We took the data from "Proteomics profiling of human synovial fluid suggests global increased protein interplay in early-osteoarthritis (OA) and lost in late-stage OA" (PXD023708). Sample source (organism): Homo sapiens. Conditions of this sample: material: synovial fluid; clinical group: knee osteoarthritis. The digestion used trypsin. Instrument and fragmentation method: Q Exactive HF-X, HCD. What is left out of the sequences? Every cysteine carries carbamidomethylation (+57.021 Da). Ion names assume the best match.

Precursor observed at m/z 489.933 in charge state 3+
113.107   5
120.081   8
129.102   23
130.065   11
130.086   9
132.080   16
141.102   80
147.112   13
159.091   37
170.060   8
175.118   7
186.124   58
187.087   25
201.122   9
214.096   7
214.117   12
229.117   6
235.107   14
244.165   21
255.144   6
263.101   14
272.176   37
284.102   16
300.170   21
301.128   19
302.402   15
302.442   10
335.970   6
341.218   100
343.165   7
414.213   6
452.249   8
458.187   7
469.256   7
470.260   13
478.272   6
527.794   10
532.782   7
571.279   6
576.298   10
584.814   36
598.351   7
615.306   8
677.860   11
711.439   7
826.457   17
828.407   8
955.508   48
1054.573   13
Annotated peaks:
147.112,y_1
244.165,y_2
341.218,y_3
470.260,y_4
598.351,y_5
711.439,y_6
826.457,y_7
955.508,y_8
1054.573,y_9
527.794,y_9^2
584.814,y_10^2
300.170,b_2
414.213,b_3
129.102,y_1-H2O
130.086,y_1-NH3
452.249,y_4-H2O
469.256,y_8-H2O^2
576.298,y_10-NH3^2
272.176,a_2
186.124,internal NV-CO
201.122,internal VE-CO
214.117,internal NV
229.117,internal VE
301.128,internal WN
458.187,internal NVED
159.091,W immonium
Rank 1: LWNVEDLKEPPK
Est. probability: 99%
Calculated mass: 1466.7769 Da
Share of listed intensity explained: 65%
Bonds covered: 10 of 11
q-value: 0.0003